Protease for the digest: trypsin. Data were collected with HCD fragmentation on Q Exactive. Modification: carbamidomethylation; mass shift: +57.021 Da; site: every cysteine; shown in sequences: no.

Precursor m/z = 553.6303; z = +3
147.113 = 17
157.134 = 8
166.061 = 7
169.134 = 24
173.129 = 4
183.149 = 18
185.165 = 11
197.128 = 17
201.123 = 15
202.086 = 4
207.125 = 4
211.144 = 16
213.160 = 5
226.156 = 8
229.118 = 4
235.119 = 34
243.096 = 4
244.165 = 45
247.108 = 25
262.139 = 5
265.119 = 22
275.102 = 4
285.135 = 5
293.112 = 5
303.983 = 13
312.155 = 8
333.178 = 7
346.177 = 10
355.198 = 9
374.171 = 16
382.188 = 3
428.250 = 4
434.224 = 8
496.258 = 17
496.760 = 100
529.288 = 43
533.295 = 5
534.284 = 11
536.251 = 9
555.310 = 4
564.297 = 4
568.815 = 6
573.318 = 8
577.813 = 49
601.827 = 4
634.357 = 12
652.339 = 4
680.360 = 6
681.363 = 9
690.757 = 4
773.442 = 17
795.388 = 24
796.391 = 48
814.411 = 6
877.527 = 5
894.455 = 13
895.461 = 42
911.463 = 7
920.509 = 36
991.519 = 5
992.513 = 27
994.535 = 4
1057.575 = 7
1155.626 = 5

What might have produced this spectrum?
EYVLPHFSISIEPK
Certainty: 99%
Alternative assignments: none close

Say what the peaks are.
147.113 → y(1)
226.156 → y(2)-H2O
244.165 → y(2)
265.119 → a(2)
275.102 → b(2)-H2O
293.112 → b(2)
355.198 → y(3)-H2O
374.171 → b(3)-H2O
382.188 → int(PHF)
529.288 → y(9)++
555.310 → y(5)-H2O
568.815 → y(10)-H2O++
573.318 → y(5)
577.813 → y(10)++
634.357 → y(11)++
773.442 → y(7)
920.509 → y(8)
1057.575 → y(9)

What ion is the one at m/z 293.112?
The peak at m/z 293.112 is b(2): the first 2 residues (EY), charge 1+.

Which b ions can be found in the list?
b2.

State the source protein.
Complement component 5 (C5, A0A0F6QMJ3), residues 221 to 234.

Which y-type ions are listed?
y1, y2, y5, y7, y8, y9, y10 and y11.